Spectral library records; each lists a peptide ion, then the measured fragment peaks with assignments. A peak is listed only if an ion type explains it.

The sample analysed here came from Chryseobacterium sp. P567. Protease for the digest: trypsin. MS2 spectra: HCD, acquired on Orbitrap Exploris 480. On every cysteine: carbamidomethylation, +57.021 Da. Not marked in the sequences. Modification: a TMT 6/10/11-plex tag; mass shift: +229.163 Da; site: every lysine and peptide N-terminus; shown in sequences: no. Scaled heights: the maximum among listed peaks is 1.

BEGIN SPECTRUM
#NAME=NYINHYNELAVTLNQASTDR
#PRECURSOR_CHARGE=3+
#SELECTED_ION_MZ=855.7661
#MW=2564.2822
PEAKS
  110.071 / 1.000 <H immonium>
  136.076 / 0.540 <Y immonium>
  175.119 / 0.198 <y1>
  230.170 / 0.159 <intact tag>
  436.235 / 0.432 <b5^2>
  507.277 / 0.112 <b2>
  517.766 / 0.188 <b6^2>
  574.788 / 0.257 <b7^2>
  620.360 / 0.171 <b3>
  630.795 / 0.141 <b8-NH3^2>
  639.309 / 0.503 <b8^2>
  695.851 / 0.228 <b9^2>
  731.369 / 0.138 <b10^2>
  731.870 / 0.161 <b10^2 13C>
  734.403 / 0.637 <b4>
  791.363 / 0.174 <y7>
  871.461 / 0.147 <b5>
  904.445 / 0.110 <y8>
  1005.496 / 0.291 <y9>
  1104.565 / 0.252 <y10>
  1175.600 / 0.308 <y11>
  1288.685 / 0.111 <y12>
  1531.779 / 0.100 <y14>
END SPECTRUM
Probability correct: 0.99

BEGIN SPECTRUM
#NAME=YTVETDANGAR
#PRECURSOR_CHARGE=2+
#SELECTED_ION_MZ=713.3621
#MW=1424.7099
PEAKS
  112.087 / 0.032 <R-NH3 immonium>
  158.092 / 0.082 <y1-NH3>
  175.119 / 0.232 <y1>
  229.130 / 0.034 <y2-NH3>
  230.170 / 0.310 <intact tag>
  286.151 / 0.055 <y3-NH3>
  303.177 / 1.000 <y3>
  365.238 / 0.085 <a1>
  393.233 / 0.167 <b1>
  400.194 / 0.067 <y4-NH3>
  466.287 / 0.028 <a2>
  494.281 / 0.147 <b2>
  565.353 / 0.033 <a3>
  593.349 / 0.119 <b3>
  694.396 / 0.030 <a4>
  704.853 / 0.039 <prec-NH3^2>
  722.391 / 0.199 <b4>
  823.438 / 0.082 <b5>
  833.373 / 0.054 <y8>
  932.441 / 0.056 <y9>
  1033.489 / 0.136 <y10>
  1123.545 / 0.267 <b8>
END SPECTRUM
Probability correct: 0.99

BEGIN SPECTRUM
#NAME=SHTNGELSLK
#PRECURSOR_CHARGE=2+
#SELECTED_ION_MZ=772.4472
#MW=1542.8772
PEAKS
  110.071 / 0.128 <H immonium>
  230.170 / 1.000 <intact tag>
  317.202 / 0.360 <b1>
  376.276 / 0.595 <y1>
  426.266 / 0.162 <a2>
  454.261 / 0.328 <b2>
  489.360 / 0.224 <y2>
  555.308 / 0.156 <b3>
  576.391 / 0.339 <y3>
  614.346 / 0.190 <y9^2>
  669.354 / 0.164 <b4>
  689.475 / 0.346 <y4>
  763.439 / 0.719 <prec-H2O^2>
  855.413 / 0.356 <b6>
  875.538 / 0.242 <y6>
  968.495 / 0.235 <b7>
  989.581 / 0.376 <y7>
  1037.515 / 0.100 <b8-H2O>
  1055.531 / 0.166 <b8>
  1090.628 / 0.419 <y8>
  1168.614 / 0.178 <b9>
  1227.688 / 0.221 <y9>
END SPECTRUM
Probability correct: 0.99